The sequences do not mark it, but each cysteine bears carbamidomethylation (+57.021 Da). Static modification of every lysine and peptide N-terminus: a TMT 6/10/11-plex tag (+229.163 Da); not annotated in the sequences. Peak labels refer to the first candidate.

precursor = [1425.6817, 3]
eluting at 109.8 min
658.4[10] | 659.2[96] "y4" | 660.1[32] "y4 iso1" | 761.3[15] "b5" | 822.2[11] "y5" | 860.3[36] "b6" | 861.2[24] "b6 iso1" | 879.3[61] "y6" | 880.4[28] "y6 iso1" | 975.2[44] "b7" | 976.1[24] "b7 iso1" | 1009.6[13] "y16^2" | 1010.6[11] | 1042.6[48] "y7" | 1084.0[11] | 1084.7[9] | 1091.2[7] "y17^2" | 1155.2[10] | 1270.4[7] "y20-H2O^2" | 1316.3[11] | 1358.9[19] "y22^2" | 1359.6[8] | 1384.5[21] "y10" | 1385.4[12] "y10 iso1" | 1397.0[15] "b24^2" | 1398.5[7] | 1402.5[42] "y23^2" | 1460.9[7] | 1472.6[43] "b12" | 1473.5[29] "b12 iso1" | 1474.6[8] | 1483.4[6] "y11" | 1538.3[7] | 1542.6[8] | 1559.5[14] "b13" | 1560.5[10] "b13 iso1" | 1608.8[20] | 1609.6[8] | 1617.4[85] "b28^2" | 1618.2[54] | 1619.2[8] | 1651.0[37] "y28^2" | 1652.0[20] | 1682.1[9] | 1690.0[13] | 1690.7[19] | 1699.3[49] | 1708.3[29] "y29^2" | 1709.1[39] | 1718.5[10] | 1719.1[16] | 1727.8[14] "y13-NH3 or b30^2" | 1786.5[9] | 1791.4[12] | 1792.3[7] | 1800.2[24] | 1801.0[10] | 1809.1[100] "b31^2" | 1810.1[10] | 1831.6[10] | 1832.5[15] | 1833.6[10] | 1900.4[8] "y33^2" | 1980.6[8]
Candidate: FVEGVVDPEDGVSGTDFDYSVSNFVDNLYGYPEGK (0.99)
Molecular formula: C188[13C]8H282N40[15N]2O65
Calculated mass: 4274.0261 Da
Precursor error: -0.7 ppm
Explained intensity: 66%
Bonds covered: 14 of 34
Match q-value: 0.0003
Precursor neutral mass: 4274.023 Da
Order not shown by the fragments: F1-V2, E3-V5, P8-V12, G14-D18, S20-F24, D26-L28, P32-K35

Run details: Material from Mus musculus was analysed. Proteolytic enzyme: trypsin. How were the ions fragmented? By CID. Fragment m/z values are accurate only to about 0.5.